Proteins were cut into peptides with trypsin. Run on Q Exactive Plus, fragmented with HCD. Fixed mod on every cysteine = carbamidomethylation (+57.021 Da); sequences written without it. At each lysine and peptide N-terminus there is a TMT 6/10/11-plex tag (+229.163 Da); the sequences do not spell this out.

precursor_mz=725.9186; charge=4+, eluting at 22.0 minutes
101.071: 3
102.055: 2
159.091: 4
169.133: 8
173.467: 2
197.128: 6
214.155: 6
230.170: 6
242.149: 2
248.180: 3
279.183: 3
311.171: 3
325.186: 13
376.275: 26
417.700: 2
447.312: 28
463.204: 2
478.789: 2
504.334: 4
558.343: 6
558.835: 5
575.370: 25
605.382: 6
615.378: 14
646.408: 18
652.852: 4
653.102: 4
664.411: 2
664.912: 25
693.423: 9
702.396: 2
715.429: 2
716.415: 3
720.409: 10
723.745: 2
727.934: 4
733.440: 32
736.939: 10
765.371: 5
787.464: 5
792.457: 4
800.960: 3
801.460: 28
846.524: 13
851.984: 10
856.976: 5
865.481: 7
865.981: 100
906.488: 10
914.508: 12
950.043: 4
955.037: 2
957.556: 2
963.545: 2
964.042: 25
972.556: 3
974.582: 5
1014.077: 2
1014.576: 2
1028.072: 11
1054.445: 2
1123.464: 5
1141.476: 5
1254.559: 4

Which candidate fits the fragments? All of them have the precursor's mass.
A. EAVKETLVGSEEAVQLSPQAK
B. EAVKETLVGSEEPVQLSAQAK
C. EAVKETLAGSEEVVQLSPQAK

B

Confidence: secure
Peaks accounted for: 101.071: Q immonium, 102.055: E immonium, 169.133: PV-CO internal, 197.128: PV internal, 214.155: QL-CO internal, 230.170: tag ion, 242.149: QL internal, 325.186: PVQ internal, 376.275: y1, 447.312: y2, 478.789: y7-H2O^2, 558.343: y3-NH3, 558.835: b6^2, 575.370: y3, 615.378: b7^2, 646.408: y4, 664.912: b8^2, 693.423: b9^2, 715.429: y5-H2O, 716.415: y5-NH3, 727.934: b10-H2O^2, 733.440: y5, 736.939: b10^2, 792.457: b11-H2O^2, 801.460: b11^2, 846.524: y6, 856.976: b12-H2O^2, 865.981: b12^2, 914.508: b13^2, 955.037: b14-H2O^2, 957.556: y7-NH3, 964.042: b14^2, 974.582: y7, 1028.072: b15^2